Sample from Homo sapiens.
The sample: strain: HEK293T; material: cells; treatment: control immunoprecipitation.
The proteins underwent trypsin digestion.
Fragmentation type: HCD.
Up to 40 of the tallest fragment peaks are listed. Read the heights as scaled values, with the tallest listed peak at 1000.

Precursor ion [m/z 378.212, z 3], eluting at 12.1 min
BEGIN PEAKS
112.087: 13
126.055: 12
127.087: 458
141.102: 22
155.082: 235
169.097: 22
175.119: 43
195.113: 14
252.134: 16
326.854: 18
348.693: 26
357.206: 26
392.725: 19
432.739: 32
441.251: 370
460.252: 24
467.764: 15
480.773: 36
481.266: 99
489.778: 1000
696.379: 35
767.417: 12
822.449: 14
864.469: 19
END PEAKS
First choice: GPPPAPRPTSR
Posterior probability: 0.99
Could also be: nothing close
PTMs: none
Elemental formula: C49H81N17O14
Calculated mass: 1131.6149 Da
Intensity explained: 98%
From protein: RNA-binding protein FXR2 (FXR2, P51116)
Order taken from the database: G1-P2, P6-R7, P8-S10
Fragment assignments:
BEGIN PEAKS
112.087: 13 [immonium R-NH3]
126.055: 12 [unknown]
127.087: 458 [a2]
141.102: 22 [PA-CO internal]
155.082: 235 [b2]
169.097: 22 [PA internal]
175.119: 43 [y1]
195.113: 14 [PP internal]
252.134: 16 [b3]
326.854: 18 [y9+++]
348.693: 26 [y6-NH3++]
357.206: 26 [y6++]
392.725: 19 [y7++]
432.739: 32 [y8-NH3++]
441.251: 370 [y8++]
460.252: 24 [y4]
467.764: 15 [unknown]
480.773: 36 [y9-H2O++]
481.266: 99 [y9-NH3++]
489.778: 1000 [y9++]
696.379: 35 [y6-NH3]
767.417: 12 [y7-NH3]
822.449: 14 [unknown]
864.469: 19 [y8-NH3]
END PEAKS